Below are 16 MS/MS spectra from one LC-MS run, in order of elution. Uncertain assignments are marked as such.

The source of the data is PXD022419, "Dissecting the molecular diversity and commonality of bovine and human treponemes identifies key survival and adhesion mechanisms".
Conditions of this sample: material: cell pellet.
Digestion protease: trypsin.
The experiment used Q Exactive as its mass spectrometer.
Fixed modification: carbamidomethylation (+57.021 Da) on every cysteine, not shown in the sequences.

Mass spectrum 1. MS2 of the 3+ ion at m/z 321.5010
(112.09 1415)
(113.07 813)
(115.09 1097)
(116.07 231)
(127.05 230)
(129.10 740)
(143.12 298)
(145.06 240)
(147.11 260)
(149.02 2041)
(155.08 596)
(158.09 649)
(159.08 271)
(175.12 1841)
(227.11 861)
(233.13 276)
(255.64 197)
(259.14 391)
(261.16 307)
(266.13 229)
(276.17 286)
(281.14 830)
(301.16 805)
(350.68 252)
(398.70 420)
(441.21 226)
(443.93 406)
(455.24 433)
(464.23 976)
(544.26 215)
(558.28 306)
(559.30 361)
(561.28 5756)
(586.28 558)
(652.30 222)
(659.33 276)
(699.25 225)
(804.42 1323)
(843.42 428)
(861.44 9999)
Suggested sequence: TGSRPGMTR, probability 99%
Mods: none
Calculated monoisotopic mass: 961.4763 Da
Peak identities: y8 (861.44); y5 (561.28); y1 (175.12); Imm-R-NH3 (112.09); y7 (804.42); y4 (464.23); y5 2+ (281.14); int GSR (301.16); y1-NH3 (158.09); int PG (155.08); y8-H2O (843.42); y2-NH3 (259.14); y2 (276.17); b2 (159.08); y6-NH3 2+ (350.68); int GS (145.06); int GS-H2O (127.05); y5-NH3 (544.26)

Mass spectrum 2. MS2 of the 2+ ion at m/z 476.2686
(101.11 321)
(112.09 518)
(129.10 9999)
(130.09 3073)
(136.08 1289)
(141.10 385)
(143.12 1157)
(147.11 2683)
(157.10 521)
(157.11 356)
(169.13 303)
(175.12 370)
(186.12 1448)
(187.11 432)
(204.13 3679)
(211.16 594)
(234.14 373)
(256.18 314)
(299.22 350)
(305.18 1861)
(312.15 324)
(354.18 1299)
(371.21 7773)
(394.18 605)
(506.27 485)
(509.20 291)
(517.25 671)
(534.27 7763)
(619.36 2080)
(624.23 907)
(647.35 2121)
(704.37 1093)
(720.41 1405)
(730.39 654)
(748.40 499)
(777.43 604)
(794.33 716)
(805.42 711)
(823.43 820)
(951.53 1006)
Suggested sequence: RVDYITGK, probability 99%
Mods: none
Calculated monoisotopic mass: 950.5185 Da
Peak identities: y1-H2O (129.10); b3 (371.21); b4 (534.27); y2 (204.13); y1-NH3 (130.09); y1 (147.11); b5 (647.35); a5 (619.36); y3 (305.18); y2-H2O (186.12); a6 (720.41); b3-NH3 (354.18); Imm-Y (136.08); p (951.53); b7 (805.42); b4-NH3 (517.25); b6-H2O (730.39); a7 (777.43); Imm-R-NH3 (112.09); b6 (748.40); a4 (506.27); y2-NH3 (187.11); Imm-K (101.11); b2 (256.18)
Probably co-isolated: GVGIDDCSK (2+, m/z 475.72): b2 (157.10); y2 (234.14); y3 (394.18); y4 (509.20); y5 (624.23); y7 (794.33)

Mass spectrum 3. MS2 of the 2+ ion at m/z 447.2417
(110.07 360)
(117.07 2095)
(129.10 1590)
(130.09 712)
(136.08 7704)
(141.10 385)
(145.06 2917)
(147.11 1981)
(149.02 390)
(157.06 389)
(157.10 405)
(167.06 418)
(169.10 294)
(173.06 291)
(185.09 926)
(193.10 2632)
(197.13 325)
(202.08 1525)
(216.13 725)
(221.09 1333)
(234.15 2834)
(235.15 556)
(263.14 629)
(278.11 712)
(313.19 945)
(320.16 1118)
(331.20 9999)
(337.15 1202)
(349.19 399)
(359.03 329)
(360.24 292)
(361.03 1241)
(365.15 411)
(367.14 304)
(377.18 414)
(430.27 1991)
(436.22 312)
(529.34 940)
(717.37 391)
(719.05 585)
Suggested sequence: SGGYVVPSK, probability 99%
Mods: none
Calculated monoisotopic mass: 892.4654 Da
Peak identities: y3 (331.20); Imm-Y (136.08); b2 (145.06); y2 (234.15); int GY-CO (193.10); a2 (117.07); y4 (430.27); y1 (147.11); y1-H2O (129.10); b3 (202.08); int GY (221.09); a4 (337.15); int GYV (320.16); y3-H2O (313.19); y5 (529.34); int PS (185.09); y2-H2O (216.13); y1-NH3 (130.09); int GGY (278.11); int YV (263.14); int YV-CO (235.15); int GGYV (377.18); b4 (365.15); int PS-CO (157.10); int VP (197.13)

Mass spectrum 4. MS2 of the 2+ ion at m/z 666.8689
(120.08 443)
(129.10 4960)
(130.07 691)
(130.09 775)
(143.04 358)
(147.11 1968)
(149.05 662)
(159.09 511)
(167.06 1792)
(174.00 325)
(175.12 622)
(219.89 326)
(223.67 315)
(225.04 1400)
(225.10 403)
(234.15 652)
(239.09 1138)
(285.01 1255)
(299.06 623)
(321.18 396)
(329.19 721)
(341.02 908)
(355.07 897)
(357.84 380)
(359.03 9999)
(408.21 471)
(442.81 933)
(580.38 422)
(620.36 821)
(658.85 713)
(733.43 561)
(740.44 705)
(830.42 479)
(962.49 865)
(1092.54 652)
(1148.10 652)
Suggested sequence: KIENDLKYPGR, probability 90%
Mods: none
Calculated monoisotopic mass: 1331.7197 Da
Peak identities: y8 (962.49); y5 (620.36); y3 (329.19); y1 (175.12); y6 (733.43)

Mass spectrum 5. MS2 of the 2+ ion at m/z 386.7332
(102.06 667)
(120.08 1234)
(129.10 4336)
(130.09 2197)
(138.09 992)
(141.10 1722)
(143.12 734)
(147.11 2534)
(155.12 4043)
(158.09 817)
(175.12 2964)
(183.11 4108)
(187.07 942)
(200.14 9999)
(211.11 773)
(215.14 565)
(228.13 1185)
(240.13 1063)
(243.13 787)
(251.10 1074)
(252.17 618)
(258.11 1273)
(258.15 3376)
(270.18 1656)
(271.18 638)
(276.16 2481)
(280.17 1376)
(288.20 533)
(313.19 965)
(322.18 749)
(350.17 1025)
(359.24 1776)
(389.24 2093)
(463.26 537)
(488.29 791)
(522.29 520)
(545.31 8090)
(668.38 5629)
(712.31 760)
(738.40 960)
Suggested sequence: NLGVIEK, probability 95%
Mods: none
Calculated monoisotopic mass: 771.4491 Da
Peak identities: a2 (200.14); y1-H2O (129.10); y2-H2O (258.15); y1 (147.11); y2 (276.16); y1-NH3 (130.09); y3 (389.24); int LGV (270.18); b2 (228.13); b2-NH3 (211.11); Imm-E (102.06)

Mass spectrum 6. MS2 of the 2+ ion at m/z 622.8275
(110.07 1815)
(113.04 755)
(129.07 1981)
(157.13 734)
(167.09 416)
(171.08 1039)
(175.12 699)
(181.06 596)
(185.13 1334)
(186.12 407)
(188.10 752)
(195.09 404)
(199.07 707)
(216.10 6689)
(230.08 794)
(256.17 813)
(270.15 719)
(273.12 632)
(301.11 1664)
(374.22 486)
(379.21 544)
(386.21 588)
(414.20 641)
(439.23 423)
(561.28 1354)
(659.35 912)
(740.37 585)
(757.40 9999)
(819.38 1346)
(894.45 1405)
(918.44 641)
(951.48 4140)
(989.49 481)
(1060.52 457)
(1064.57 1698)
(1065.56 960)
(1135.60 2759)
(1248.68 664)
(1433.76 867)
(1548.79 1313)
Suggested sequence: LAAAVCGIDAQR, probability 90%
Mods: only the fixed ones
Calculated monoisotopic mass: 1243.6343 Da
Peak identities: y7 (819.38); b2 (185.13); y6 (659.35); b3 (256.17); a2 (157.13); y1 (175.12); y8 (918.44); y3 (374.22); y9 (989.49); y10 (1060.52)

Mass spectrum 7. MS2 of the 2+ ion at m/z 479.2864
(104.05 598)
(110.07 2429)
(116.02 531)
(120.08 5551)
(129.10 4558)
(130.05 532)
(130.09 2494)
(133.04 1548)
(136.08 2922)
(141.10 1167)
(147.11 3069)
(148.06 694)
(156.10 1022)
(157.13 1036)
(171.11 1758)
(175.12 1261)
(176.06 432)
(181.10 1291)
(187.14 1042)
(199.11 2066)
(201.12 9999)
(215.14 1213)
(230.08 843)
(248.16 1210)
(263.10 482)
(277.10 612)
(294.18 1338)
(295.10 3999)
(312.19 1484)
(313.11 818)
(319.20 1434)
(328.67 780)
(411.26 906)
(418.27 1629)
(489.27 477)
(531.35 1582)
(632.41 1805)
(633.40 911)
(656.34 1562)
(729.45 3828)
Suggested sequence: DIPTIVATK, probability 99%
Mods: none
Calculated monoisotopic mass: 956.5542 Da
Peak identities: a2 (201.12); y1-H2O (129.10); y7 (729.45); y1 (147.11); y1-NH3 (130.09); y6 (632.41); y4 (418.27); y5 (531.35); int IPT (312.19); y3 (319.20); int IPT-H2O (294.18); y2 (248.16); int PTIV (411.26)

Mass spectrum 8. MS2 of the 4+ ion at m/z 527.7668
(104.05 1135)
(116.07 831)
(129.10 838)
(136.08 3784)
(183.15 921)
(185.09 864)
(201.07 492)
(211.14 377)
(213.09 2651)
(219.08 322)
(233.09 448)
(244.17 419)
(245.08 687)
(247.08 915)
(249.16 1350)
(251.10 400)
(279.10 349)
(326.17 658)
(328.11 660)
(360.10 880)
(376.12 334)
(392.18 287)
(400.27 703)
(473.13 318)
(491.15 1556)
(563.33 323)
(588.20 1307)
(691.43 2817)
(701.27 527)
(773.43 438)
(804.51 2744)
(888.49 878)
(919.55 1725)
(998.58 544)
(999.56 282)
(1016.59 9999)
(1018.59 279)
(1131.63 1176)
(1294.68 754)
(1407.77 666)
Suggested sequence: MDEDPILYDPDIYKRPK, probability 99%
Mods: none
Calculated monoisotopic mass: 2107.0296 Da
Peak identities: y8 (1016.59); Imm-Y (136.08); y5 (691.43); y6 (804.51); int DP (213.09); y7 (919.55); b4 (491.15); b5 (588.20); y9 (1131.63); Imm-M (104.05); int PI-CO (183.15); b2 (247.08); int DED (360.10); int DP-CO (185.09); y1-H2O (129.10); y10 (1294.68); y3 (400.27); int DE (245.08); y11 (1407.77); int DPD (328.11); int DPI (326.17); y8-H2O (998.58); int PDIYKR (773.43); y2 (244.17); int YD-CO (251.10); int PI (211.14); int YD (279.10); b3 (376.12); a2 (219.08); b4-H2O (473.13); int LYD (392.18); y8-NH3 (999.56)

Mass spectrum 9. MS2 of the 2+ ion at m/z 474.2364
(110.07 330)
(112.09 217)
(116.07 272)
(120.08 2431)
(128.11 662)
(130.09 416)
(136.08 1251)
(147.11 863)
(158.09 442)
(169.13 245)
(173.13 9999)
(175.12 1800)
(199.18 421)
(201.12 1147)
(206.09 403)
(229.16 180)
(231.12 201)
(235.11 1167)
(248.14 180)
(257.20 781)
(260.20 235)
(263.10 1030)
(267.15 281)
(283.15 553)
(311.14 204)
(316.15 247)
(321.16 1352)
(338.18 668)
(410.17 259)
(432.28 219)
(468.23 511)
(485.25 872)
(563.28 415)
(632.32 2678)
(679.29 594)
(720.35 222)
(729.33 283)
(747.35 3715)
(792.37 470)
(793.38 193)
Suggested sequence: SLDFFYR, probability 99%
Mods: none
Calculated monoisotopic mass: 946.4549 Da
Peak identities: a2 (173.13); y5 (747.35); y4 (632.32); Imm-F (120.08); y1 (175.12); y2-NH3 (321.16); Imm-Y (136.08); int DF-CO (235.11); b2 (201.12); int DF (263.10); y3 (485.25); y2 (338.18); int FY-CO (283.15); y3-NH3 (468.23); y1-NH3 (158.09); y5-H2O (729.33); int DFF (410.17); b3 (316.15); Imm-R-NH3 (112.09); int FY (311.14)

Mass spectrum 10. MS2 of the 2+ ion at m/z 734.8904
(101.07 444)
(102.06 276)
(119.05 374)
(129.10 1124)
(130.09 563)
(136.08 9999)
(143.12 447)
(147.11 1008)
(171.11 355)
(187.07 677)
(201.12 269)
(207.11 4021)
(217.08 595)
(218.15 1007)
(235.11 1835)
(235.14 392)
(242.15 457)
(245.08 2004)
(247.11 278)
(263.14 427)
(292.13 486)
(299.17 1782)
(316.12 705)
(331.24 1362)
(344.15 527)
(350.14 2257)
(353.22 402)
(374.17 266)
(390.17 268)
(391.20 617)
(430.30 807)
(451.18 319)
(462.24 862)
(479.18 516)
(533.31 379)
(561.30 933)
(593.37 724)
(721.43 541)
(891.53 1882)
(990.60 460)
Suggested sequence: YADEVGIQYVLAK, probability 99%
Mods: none
Calculated monoisotopic mass: 1467.7609 Da
Peak identities: Imm-Y (136.08); a2 (207.11); b3 (350.14); int DE (245.08); y8 (891.53); b2 (235.11); int GIQ (299.17); y3 (331.24); y1-H2O (129.10); y1 (147.11); y2 (218.15); int GIQY (462.24); y4 (430.30); y5 (593.37); int ADE (316.12); int AD (187.07); int QYV (391.20); int DE-CO (217.08); y1-NH3 (130.09); y6 (721.43); int DEV (344.15); b4 (479.18); int QY (292.13); y9 (990.60); int IQ (242.15); int GI-CO (143.12); Imm-Q (101.07); int YV (263.14); int YV-CO (235.14); int GI (171.11); a4 (451.18); Imm-E (102.06); y2-NH3 (201.12)

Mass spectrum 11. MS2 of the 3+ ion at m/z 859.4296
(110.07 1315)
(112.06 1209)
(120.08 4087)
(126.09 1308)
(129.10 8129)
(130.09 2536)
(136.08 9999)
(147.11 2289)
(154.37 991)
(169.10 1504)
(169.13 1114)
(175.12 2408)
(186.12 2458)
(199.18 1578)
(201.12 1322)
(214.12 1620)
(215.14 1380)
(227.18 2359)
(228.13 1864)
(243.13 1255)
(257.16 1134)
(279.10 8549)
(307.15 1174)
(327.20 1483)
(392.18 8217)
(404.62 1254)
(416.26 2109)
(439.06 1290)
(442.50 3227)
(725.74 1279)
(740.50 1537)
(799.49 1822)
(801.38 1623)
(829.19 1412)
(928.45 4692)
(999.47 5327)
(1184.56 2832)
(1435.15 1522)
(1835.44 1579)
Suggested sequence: YDIIINVYGGGLNGQAGACSHGIAR, probability 90%
Mods: only the fixed ones
Calculated monoisotopic mass: 2575.2602 Da
Peak identities: Imm-Y (136.08); b2 (279.10); b3 (392.18); y10 (999.47); y9 (928.45); y12 (1184.56); int NV-CO (186.12); y1 (175.12); int II (227.18); y4 (416.26); int IN (228.13); int NV (214.12); int II-CO (199.18); int INV (327.20); Imm-H (110.07)

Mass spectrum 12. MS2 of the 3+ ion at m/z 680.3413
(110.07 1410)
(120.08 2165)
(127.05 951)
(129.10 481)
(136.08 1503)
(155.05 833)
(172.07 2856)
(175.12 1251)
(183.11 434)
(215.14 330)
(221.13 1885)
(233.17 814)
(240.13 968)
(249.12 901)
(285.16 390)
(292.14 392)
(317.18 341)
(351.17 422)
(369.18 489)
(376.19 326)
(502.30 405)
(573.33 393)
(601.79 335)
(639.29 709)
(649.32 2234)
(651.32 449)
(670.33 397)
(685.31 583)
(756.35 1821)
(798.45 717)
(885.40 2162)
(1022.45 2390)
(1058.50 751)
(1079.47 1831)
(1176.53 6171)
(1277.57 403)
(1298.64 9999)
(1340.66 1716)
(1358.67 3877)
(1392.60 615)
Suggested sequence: KDDFISSIGYDGPAAIVDR, probability 60%
Peak identities: Imm-F (120.08); Imm-Y (136.08); y1 (175.12); y8 (798.45); y4 (502.30); y5 (573.33)
Probably co-isolated: GNITFLDTPGHEAFTMMR (3+, m/z 679.99): b2 (172.07); b3 (285.16); y5 (685.31); y6 (756.35); y8 (1022.45); y9 (1079.47); y10 (1176.53); y12 (1392.60)

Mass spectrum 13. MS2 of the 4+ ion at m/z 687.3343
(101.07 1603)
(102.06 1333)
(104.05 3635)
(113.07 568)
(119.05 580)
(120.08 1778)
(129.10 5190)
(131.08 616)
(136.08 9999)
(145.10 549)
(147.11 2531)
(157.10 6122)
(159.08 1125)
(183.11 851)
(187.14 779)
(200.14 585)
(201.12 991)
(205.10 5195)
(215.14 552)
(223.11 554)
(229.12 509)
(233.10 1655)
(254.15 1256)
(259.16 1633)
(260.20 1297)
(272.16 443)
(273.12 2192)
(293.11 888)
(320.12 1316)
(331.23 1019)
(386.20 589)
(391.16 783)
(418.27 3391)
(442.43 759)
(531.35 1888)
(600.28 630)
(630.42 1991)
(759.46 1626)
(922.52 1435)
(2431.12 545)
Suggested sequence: TMSANLMTAMKEQENGSYEVLSAIK, probability 90%
Mods: none
Calculated monoisotopic mass: 2745.3023 Da
Peak identities: Imm-Y (136.08); a2 (205.10); y1-H2O (129.10); Imm-M (104.05); y4 (418.27); y1 (147.11); int SAN (273.12); y6 (630.42); y5 (531.35); b2 (233.10); y7 (759.46); Imm-Q (101.07); y8 (922.52); Imm-E (102.06); b3 (320.12); y2 (260.20); int LSA-H2O (254.15); int SA (159.08); y3 (331.23); y4-NH3 2+ (201.12); int YE (293.11); b4 (391.16); b6-H2O (600.28); int SA-CO (131.08); int KEQ (386.20); int EV (229.12); int LSA (272.16)

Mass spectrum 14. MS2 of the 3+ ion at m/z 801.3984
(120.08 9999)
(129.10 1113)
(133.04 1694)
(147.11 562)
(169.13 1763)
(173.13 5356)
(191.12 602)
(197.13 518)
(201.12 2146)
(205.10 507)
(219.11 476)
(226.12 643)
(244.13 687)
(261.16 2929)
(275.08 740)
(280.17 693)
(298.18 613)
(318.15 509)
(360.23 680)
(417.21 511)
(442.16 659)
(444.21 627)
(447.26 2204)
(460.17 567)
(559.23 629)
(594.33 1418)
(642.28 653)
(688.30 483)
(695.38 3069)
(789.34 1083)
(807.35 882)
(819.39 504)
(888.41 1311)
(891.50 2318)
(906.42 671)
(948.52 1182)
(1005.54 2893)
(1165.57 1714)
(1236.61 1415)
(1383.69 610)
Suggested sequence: SLFDGGTEVIFACGGPVTFSVNK, probability 99%
Mods: only the fixed ones
Calculated monoisotopic mass: 2401.1624 Da
Peak identities: Imm-F (120.08); a2 (173.13); y6 (695.38); y2 (261.16); y10 (1005.54); y8 (891.50); y4 (447.26); b2 (201.12); int PV-CO (169.13); y11 (1165.57); Imm-C(cam) (133.04); y5 (594.33); y12 (1236.61); b9-H2O (888.41); y9 (948.52); y1-H2O (129.10); b8-H2O (789.34); b8 (807.35); int CGG (275.08); int PVT-H2O (280.17); y2-NH3 (244.13); y3 (360.23); b9 (906.42); int PVT (298.18); int FA-CO (191.12); y1 (147.11); int PV (197.13); int FA (219.11)

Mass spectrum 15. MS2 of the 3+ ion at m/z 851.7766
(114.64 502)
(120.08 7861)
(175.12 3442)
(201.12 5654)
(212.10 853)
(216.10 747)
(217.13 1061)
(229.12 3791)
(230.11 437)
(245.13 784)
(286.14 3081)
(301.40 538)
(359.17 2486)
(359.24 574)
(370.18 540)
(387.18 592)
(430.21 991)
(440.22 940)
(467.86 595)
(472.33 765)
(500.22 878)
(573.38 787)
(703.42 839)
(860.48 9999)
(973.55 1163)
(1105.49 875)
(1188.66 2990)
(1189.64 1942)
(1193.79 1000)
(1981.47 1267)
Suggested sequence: DLGATMSPFNAFLTNLGTETLALR, probability 90%
Mods: none
Calculated monoisotopic mass: 2552.2945 Da
Peak identities: y8 (860.48); Imm-F (120.08); a2 (201.12); b2 (229.12); y1 (175.12); b3 (286.14); y11 (1188.66); int PFN (359.17); y9 (973.55); int PF-CO (217.13); int PFNA (430.21); b5-H2O (440.22); b11 (1105.49); int GAT-H2O (212.10); y5 (573.38); int PF (245.13); y4 (472.33); int TN (216.10); y3 (359.24); int GAT (230.11)

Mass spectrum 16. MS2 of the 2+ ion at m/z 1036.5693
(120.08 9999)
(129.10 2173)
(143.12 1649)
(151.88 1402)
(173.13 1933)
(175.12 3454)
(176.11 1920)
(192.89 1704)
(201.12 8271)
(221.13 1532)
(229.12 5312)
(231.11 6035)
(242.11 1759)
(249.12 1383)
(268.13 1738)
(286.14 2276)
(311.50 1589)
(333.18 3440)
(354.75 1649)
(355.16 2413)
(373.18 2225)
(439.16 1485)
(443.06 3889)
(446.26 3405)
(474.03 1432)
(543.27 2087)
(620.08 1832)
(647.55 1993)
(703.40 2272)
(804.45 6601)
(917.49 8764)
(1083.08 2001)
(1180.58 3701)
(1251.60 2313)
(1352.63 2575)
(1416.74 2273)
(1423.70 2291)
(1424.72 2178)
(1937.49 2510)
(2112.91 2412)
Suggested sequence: DISGLGIAELWLTGTVLGEK, probability 90%
Mods: none
Calculated monoisotopic mass: 2071.1201 Da
Peak identities: a2 (201.12); y8 (804.45); b2 (229.12); y3 (333.18); y4 (446.26); b4-H2O (355.16); y7 (703.40); b4 (373.18); y1-H2O (129.10); b6 (543.27)